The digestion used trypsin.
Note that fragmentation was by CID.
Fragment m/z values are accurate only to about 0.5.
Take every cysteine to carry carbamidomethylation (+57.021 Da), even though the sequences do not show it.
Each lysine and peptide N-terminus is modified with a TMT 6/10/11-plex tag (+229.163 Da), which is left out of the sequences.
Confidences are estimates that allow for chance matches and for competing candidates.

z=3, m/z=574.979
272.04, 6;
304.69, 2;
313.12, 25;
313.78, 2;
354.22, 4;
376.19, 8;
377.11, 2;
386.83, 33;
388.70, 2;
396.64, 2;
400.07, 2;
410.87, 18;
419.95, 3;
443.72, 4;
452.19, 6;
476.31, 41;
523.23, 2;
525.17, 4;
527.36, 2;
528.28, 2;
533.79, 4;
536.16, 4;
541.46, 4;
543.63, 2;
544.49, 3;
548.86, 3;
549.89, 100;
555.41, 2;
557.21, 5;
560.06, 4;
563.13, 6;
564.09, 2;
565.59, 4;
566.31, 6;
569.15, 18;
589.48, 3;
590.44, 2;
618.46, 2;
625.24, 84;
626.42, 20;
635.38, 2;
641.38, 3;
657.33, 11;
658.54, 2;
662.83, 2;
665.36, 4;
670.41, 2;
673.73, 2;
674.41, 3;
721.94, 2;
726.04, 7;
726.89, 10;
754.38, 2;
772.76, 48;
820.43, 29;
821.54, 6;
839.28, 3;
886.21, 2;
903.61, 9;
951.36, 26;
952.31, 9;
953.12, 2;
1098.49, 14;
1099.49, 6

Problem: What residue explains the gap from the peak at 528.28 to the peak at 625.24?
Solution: Observed 96.96, residue mass 97.05, matched to proline (P).

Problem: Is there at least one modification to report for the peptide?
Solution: No, there is none to report.

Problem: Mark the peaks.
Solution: 272.04 (y2) | 400.07 (y3) | 528.28 (y4) | 625.24 (y5) | 313.12 (y5^2) | 386.83 (y6^2) | 452.19 (y7^2) | 533.79 (y8^2) | 641.38 (y10^2) | 657.33 (b4) | 820.43 (b5) | 410.87 (b5^2) | 951.36 (b6) | 476.31 (b6^2) | 1098.49 (b7) | 549.89 (b7^2) | 569.15 (prec-H2O^3) | 626.42 (y5 isotope) | 821.54 (b5 isotope) | 952.31 (b6 isotope) | 1099.49 (b7 isotope)

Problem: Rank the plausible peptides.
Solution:
1) VLTNYMFPQQPR	near certain, 99%

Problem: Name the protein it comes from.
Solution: Erbin (ERBIN, Q96RT1, Homo sapiens), residues 421 to 432 (not unique: other genes encoding it, 3).

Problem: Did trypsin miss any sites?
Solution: There are none.

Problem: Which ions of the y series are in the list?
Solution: y2, y3, y4, y5, y6, y7, y8 and y10.

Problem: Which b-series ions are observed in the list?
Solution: b4, b5, b6 and b7.